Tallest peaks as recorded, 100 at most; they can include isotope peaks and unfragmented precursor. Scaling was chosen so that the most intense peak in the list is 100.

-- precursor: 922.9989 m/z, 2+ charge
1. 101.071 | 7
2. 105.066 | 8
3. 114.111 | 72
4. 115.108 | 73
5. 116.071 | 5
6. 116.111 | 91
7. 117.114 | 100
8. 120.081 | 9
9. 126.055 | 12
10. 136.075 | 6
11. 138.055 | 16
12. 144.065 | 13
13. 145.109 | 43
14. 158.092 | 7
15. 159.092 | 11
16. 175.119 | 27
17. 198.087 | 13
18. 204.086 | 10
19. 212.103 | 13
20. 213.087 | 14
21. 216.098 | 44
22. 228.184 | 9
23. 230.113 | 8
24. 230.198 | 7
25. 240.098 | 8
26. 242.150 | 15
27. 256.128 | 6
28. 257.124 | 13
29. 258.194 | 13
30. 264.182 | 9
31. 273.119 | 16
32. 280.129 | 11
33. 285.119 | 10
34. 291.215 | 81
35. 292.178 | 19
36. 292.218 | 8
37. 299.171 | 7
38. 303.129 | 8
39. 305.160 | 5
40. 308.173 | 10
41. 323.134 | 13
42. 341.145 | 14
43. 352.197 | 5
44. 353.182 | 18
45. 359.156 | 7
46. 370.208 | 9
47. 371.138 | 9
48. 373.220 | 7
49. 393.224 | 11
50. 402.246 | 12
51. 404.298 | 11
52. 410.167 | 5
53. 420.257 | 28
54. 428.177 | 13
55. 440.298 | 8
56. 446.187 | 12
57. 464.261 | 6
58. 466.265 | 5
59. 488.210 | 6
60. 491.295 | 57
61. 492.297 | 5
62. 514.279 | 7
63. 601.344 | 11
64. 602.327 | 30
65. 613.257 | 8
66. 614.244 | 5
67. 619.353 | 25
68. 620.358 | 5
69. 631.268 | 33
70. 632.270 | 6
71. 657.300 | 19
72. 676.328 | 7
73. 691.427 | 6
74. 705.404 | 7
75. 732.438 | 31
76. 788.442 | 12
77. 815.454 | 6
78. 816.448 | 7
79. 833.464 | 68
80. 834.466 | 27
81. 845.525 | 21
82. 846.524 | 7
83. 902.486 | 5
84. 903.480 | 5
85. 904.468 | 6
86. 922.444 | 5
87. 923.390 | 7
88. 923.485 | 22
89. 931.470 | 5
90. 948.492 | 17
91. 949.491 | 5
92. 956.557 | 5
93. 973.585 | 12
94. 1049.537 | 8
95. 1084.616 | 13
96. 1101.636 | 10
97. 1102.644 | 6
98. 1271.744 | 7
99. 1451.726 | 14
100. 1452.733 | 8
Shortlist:
* [Acetyl]-TSQSQGIQQLLQAEK[iTRAQ4plex] 99%
PTMs: acetylation on the N-terminus and an iTRAQ 4-plex tag on K15
Molecular formula: C75[13C]3H133N22[15N]O28
Explained intensity: 58%
Bonds covered: 13 of 14
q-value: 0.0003
Protein's organism: Mus musculus
Residues whose order the peaks leave open: S2-Q3
Fragment assignments: reporter (117.114), reporter (116.111), y1 (291.215), reporter (115.108), reporter (114.111), y3 (491.295), intact tag (145.109), b6 (631.268), y5 (732.438), y4-NH3 (602.327), y2 (420.257), y4 (619.353), y6 (845.525), int. SQG (273.119), b3-H2O (341.145), b2-H2O (213.087), y8-NH3 (1084.616), b1 (144.065), b4-H2O (428.177), y7 (973.585), y2-H2O (402.246), b4 (446.187), y4-H2O (601.344), y8 (1101.636), int. SQS-H2O (285.119), int. IQQ (370.208), int. SQS (303.129), y1 13C (292.218), b6-H2O (613.257), y6 13C (846.524), imm. Q (101.071), b3 (359.156), y10 (1271.744), int. QGI (299.171), y8 13C (1102.644), b6 13C (632.270), y7-NH3 (956.557), y3 13C (492.297), b6-NH3 (614.244), y4 13C (620.358)

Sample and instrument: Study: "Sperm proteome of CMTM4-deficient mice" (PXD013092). Organism of origin: Mus musculus. The sample: material: sperm; itraq mix: Cmtm4 knockout and wild type. The peptides result from digestion with trypsin. Instrument used: Q Exactive.